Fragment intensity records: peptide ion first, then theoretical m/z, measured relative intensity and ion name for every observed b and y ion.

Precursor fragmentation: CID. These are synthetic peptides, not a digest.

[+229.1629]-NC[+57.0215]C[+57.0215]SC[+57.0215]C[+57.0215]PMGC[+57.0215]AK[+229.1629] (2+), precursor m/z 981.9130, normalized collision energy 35
[
- 344.21=100 b1
- 376.28=200 y1
- 446.73=20 y6(2+)
- 447.31=170 y2
- 504.24=90 b2
- 606.76=10 y8(2+)
- 607.34=130 y3
- 664.36=600 y4
- 751.31=130 b4
- 795.41=90 y5
- 892.46=1000 y6
- 911.34=240 b5
- 1052.49=320 y7
- 1071.37=530 b6
- 1168.42=30 b7
- 1212.52=190 y8
- 1299.46=560 b8
- 1356.48=140 b9
- 1459.58=160 y10
- 1516.51=160 b10
- 1587.55=190 b11
- 1619.61=150 y11
]

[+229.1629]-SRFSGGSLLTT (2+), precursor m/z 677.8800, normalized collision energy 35
[
- 221.11=30 y2
- 411.23=20 b6(2+)
- 454.74=80 b7(2+)
- 473.30=20 b2
- 511.29=380 b8(2+)
- 567.83=1000 b9(2+)
- 591.33=30 y6
- 618.35=640 b10(2+)
- 620.37=30 b3
- 648.36=20 y7
- 764.43=10 b5
- 821.45=20 b6
- 908.48=30 b7
- 1021.56=150 b8
- 1134.65=160 b9
]

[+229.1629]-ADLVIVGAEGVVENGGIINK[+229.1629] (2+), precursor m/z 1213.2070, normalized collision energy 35
[
- 376.28=70 y1
- 416.23=270 b2
- 490.32=170 y2
- 529.32=310 b3
- 603.40=140 y3
- 628.39=590 b4
- 741.47=860 b5
- 764.93=30 y13(2+)
- 773.51=90 y5
- 793.44=50 y14(2+)
- 830.53=200 y6
- 840.54=780 b6
- 897.56=420 b7
- 944.57=370 y7
- 949.05=40 y17(2+)
- 968.60=410 b8
- 1005.59=10 y18(2+)
- 1073.62=370 y8
- 1097.64=550 b9
- 1154.66=180 b10
- 1172.68=630 y9
- 1253.73=340 b11
- 1271.75=100 y10
- 1328.77=580 y11
- 1352.80=340 b12
- 1457.82=340 y12
- 1481.84=240 b13
- 1528.85=240 y13
- 1585.87=1000 y14
- 1595.88=150 b14
- 1652.91=60 b15
- 1684.94=470 y15
- 1709.93=10 b16
- 1798.03=270 y16
- 1823.01=130 b17
- 1897.10=60 y17
- 1936.10=130 b18
]

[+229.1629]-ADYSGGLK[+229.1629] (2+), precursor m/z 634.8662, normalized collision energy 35
[
- 301.21=130 b1
- 302.21=10 y4(2+)
- 345.72=10 y5(2+)
- 376.28=230 y1
- 416.23=1000 b2
- 489.36=70 y2
- 546.38=120 y3
- 579.30=190 b3
- 603.40=380 y4
- 666.33=160 b4
- 690.43=320 y5
- 723.35=70 b5
- 780.37=120 b6
- 853.50=980 y6
- 893.46=180 b7
- 968.53=250 y7
]

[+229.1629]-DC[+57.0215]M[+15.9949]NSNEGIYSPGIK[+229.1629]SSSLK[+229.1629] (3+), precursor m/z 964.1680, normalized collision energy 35
[
- 345.20=120 b1
- 375.73=20 y5(2+)
- 376.28=150 y1
- 489.36=50 y2
- 505.23=80 b2
- 554.36=150 y6(2+)
- 576.39=90 y3
- 610.90=100 y7(2+)
- 639.41=70 y8(2+)
- 652.26=50 b3
- 663.42=140 y4
- 687.94=1000 y9(2+)
- 731.46=730 y10(2+)
- 750.46=360 y5
- 766.31=80 b4
- 812.99=360 y11(2+)
- 853.34=70 b5
- 869.53=70 y12(2+)
- 898.04=410 y13(2+)
- 967.38=30 b6
- 1019.58=110 y15(2+)
- 1063.10=100 y16(2+)
- 1071.02=210 b15(2+)
- 1096.42=170 b7
- 1107.71=240 y6
- 1114.54=70 b16(2+)
- 1120.12=70 y17(2+)
- 1153.45=150 b8
- 1158.06=50 b17(2+)
- 1193.64=40 y18(2+)
- 1201.57=30 b18(2+)
- 1220.80=100 y7
- 1258.11=120 b19(2+)
- 1266.53=180 b9
- 1273.65=150 y19(2+)
- 1277.82=100 y8
- 1374.87=450 y9
- 1429.59=120 b10
- 1461.90=130 y10
- 1516.62=120 b11
- 1624.97=80 y11
- 1738.05=10 y12
- 1783.78=10 b14
- 1795.07=20 y13
]

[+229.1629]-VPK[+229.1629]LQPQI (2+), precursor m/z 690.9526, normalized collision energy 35
[
- 260.16=20 y2
- 329.24=390 b1
- 357.21=230 y3
- 448.82=130 b4(2+)
- 512.85=810 b5(2+)
- 526.84=80 y7(2+)
- 561.38=60 b6(2+)
- 625.41=780 b7(2+)
- 783.55=50 b3
- 896.63=120 b4
- 955.61=10 y6
- 1024.69=570 b5
- 1052.67=1000 y7
]

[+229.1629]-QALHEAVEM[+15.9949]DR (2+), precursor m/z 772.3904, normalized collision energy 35
[
- 290.15=50 y2
- 358.23=710 b1
- 404.73=70 b5(2+)
- 429.27=810 b2
- 437.18=350 y3
- 440.25=130 b6(2+)
- 489.78=90 b7(2+)
- 501.72=20 y8(2+)
- 542.35=1000 b3
- 554.30=140 b8(2+)
- 558.26=20 y9(2+)
- 566.22=230 y4
- 665.29=180 y5
- 679.41=570 b4
- 685.33=190 b10(2+)
- 736.33=850 y6
- 808.45=980 b5
- 865.37=380 y7
- 879.49=360 b6
- 978.56=480 b7
- 1002.43=880 y8
- 1107.60=780 b8
- 1115.52=320 y9
- 1186.55=500 y10
- 1254.64=40 b9
- 1369.66=910 b10
]

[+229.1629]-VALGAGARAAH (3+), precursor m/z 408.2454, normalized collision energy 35
[
- 156.08=140 y1
- 291.66=50 y6(2+)
- 327.18=40 y7(2+)
- 329.24=10 b1
- 355.69=80 y8(2+)
- 400.28=60 b2
- 447.75=10 y10(2+)
- 454.25=50 y4
- 463.29=40 b8(2+)
- 498.81=100 b9(2+)
- 513.36=60 b3
- 525.29=20 y5
- 534.33=1000 b10(2+)
- 570.38=130 b4
- 582.31=110 y6
- 641.42=30 b5
- 653.35=10 y7
- 698.44=10 b6
- 710.37=30 y8
]

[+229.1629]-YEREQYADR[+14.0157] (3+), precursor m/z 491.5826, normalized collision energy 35
[
- 189.13=250 y1
- 269.63=30 y4(2+)
- 304.16=40 y2
- 339.69=70 b3(2+)
- 375.20=150 y3
- 393.23=60 b1
- 404.21=60 b4(2+)
- 468.24=170 b5(2+)
- 476.24=180 y7(2+)
- 522.28=130 b2
- 538.26=130 y4
- 540.76=40 y8(2+)
- 549.77=40 b6(2+)
- 585.29=90 b7(2+)
- 642.81=1000 b8(2+)
- 666.32=40 y5
- 795.36=40 y6
- 807.42=10 b4
]

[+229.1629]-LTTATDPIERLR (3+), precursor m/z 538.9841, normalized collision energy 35
[
- 392.25=40 y6(2+)
- 444.30=40 y3
- 545.35=20 b3
- 573.35=30 y4
- 616.39=40 b4
- 636.85=20 y11(2+)
- 664.37=30 b10(2+)
- 686.43=10 y5
- 717.43=20 b5
- 720.92=40 b11(2+)
- 783.48=20 y6
- 832.46=1000 b6
- 1171.64=10 y10
]

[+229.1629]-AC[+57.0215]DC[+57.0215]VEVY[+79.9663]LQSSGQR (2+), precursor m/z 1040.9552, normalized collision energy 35
[
- 301.21=30 b1
- 360.20=40 y3
- 388.21=10 y7(2+)
- 447.23=90 y4
- 461.24=110 b2
- 534.26=180 y5
- 559.26=40 y9(2+)
- 576.26=1000 b3
- 623.78=20 y10(2+)
- 662.32=110 y6
- 673.31=20 y11(2+)
- 736.30=180 b4
- 753.33=20 y12(2+)
- 775.41=170 y7
- 835.36=350 b5
- 890.86=70 y14(2+)
- 964.41=550 b6
- 1018.44=670 y8
- 1063.47=340 b7
- 1117.50=340 y9
- 1246.55=40 y10
- 1306.50=200 b8
- 1345.61=110 y11
- 1419.59=190 b9
- 1505.65=380 y12
- 1547.65=170 b10
- 1620.67=70 y13
- 1634.68=20 b11
- 1778.73=10 b13
- 1780.70=20 y14
- 1906.79=80 b14
]

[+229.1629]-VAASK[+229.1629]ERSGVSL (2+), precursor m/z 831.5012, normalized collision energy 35
[
- 329.24=320 b1
- 400.28=240 b2
- 471.31=210 b3
- 522.83=100 b6(2+)
- 552.83=60 y8(2+)
- 558.34=130 b4
- 596.35=70 y9(2+)
- 600.88=460 b7(2+)
- 618.36=640 y6
- 631.87=70 y10(2+)
- 644.39=100 b8(2+)
- 667.39=210 y11(2+)
- 672.90=440 b9(2+)
- 722.44=770 b10(2+)
- 747.40=160 y7
- 765.95=1000 b11(2+)
- 915.60=180 b5
- 1044.65=510 b6
- 1104.66=180 y8
- 1191.69=370 y9
- 1200.75=40 b7
- 1262.73=400 y10
- 1333.76=820 y11
- 1344.80=20 b9
- 1443.87=30 b10
]

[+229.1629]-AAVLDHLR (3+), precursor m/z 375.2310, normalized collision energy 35
[
- 175.12=80 y1
- 213.13=440 y3(2+)
- 270.65=220 y4(2+)
- 288.20=290 y2
- 301.21=160 b1
- 327.19=230 y5(2+)
- 412.24=90 y7(2+)
- 418.75=130 b6(2+)
- 425.26=410 y3
- 471.31=1000 b3
- 475.29=40 b7(2+)
- 540.29=610 y4
- 584.40=130 b4
- 653.37=110 y5
- 699.42=210 b5
]

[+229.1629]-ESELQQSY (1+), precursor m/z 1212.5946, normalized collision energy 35
[
- 359.21=60 b1
- 446.24=90 b2
- 575.29=500 b3
- 688.37=480 b4
- 816.43=840 b5
- 854.39=10 y7
- 944.49=1000 b6
- 1031.52=600 b7
]